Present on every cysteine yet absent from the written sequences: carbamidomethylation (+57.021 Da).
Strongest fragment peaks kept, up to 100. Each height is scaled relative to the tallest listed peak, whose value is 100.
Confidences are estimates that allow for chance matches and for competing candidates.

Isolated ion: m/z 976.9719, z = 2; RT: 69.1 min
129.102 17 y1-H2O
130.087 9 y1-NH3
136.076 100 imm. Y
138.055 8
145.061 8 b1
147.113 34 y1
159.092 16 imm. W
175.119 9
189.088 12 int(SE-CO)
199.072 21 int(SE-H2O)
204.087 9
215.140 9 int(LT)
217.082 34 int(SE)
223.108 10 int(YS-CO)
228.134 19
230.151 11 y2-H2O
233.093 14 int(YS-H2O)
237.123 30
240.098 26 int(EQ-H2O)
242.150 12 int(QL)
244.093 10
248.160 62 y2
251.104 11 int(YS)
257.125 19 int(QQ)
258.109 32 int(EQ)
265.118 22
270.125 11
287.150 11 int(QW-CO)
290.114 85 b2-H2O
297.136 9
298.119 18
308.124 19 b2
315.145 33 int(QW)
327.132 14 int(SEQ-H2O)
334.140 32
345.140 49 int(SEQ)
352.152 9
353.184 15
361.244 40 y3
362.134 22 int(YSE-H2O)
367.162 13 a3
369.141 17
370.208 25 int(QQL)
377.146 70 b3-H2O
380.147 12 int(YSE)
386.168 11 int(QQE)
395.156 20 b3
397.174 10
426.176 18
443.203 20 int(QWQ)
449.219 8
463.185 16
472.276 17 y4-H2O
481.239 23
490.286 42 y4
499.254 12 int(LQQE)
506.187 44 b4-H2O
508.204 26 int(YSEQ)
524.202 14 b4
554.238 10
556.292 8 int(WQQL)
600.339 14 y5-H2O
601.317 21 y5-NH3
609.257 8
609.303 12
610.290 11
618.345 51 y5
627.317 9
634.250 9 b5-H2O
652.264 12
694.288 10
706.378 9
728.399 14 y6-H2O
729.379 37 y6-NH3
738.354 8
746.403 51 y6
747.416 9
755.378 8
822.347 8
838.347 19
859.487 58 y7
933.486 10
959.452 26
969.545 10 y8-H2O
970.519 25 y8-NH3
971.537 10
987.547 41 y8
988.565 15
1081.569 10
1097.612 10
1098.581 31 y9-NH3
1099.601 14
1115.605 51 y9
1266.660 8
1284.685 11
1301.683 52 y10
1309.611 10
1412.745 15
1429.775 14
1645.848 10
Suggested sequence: [Carbamyl]-TYSEQWQQLQQELTK - 99%
Monoisotopic mass: 1951.9276 Da
Backbone bonds with an ion: 14 of 14
Protein: Tyrosine-protein kinase Fes/Fps (FES, P07332)
Order not shown by the fragments: none

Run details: The sample originates from Homo sapiens. Protein cleavage by trypsin. Precursors were fragmented using HCD.